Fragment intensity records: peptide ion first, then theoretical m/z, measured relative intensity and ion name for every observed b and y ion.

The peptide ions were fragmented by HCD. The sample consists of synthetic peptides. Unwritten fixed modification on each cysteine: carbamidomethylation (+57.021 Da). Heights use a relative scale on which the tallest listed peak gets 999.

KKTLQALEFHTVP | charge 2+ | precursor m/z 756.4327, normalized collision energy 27
```
[116.071, 57] y1
[215.139, 36] y2
[257.197, 37] b2
[598.843, 172] b10++
[649.367, 436] b11++
[670.425, 32] b6
[698.901, 999] b12++
[912.551, 27] b8
[1059.620, 47] b9
[1196.679, 28] b10
```

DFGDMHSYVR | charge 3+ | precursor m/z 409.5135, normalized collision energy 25
```
[175.119, 69] y1
[263.103, 60] b2
[274.187, 32] y2
[320.124, 11] b3
[331.174, 200] y5++
[396.695, 313] y6++
[437.251, 61] y3
[454.208, 134] y7++
[482.719, 999] y8++
[524.283, 311] y4
[556.253, 76] y9++
[661.342, 121] y5
[792.382, 27] y6
```

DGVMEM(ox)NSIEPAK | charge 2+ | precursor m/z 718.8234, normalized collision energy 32
```
[147.113, 182] y1
[173.056, 67] b2
[218.150, 123] y2
[272.124, 395] b3
[315.203, 999] y3
[403.165, 42] b4
[444.245, 194] y4
[453.223, 18] y8++
[517.745, 20] y9++
[532.207, 22] b5
[557.329, 64] y5
[583.265, 77] y10++
[644.361, 125] y6
[679.243, 34] b6
[758.404, 245] y7
[880.318, 23] b8
[905.440, 237] y8
[1034.482, 276] y9
[1165.523, 241] y10
```

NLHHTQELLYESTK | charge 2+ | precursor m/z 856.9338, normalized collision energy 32
```
[147.113, 316] y1
[228.134, 29] b2
[248.160, 383] y2
[335.193, 648] y3
[365.193, 999] b3
[430.704, 177] b7++
[464.235, 405] y4
[487.246, 410] b8++
[502.252, 287] b4
[543.788, 211] b9++
[603.300, 143] b5
[625.320, 76] b10++
[627.298, 488] y5
[674.841, 377] y11++
[689.841, 30] b11++
[731.358, 98] b6
[740.383, 201] y6
[743.370, 699] y12++
[799.912, 71] y13++
[853.467, 159] y7
[860.401, 254] b7
[973.485, 330] b8
[982.509, 168] y8
[1086.569, 343] b9
[1110.568, 201] y9
[1211.615, 592] y10
[1249.632, 124] b10
[1348.674, 611] y11
[1378.675, 125] b11
[1485.733, 70] y12
```